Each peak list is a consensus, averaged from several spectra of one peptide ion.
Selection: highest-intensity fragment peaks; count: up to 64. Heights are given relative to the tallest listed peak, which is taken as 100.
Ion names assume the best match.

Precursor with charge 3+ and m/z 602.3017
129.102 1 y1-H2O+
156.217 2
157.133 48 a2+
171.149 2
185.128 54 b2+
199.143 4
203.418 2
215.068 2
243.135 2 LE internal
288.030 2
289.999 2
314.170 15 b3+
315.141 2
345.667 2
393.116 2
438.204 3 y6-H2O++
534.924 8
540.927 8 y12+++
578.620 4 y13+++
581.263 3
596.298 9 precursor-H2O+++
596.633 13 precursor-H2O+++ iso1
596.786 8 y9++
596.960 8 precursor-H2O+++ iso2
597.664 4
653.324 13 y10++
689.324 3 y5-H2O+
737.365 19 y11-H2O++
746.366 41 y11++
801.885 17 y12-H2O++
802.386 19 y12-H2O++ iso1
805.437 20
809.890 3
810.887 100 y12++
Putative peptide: ALEWLADIWWDDK[+15.9949]K
Posterior probability: 90%
Alternative assignments: n/a
Modifications: oxidation on K13
Elemental formula: C86H121N19O24
Calculated mass: 1803.8832 Da
Explained intensity: 86%
Residues the ladder does not order: A6-K14

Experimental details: Which fragmentation method? HCD.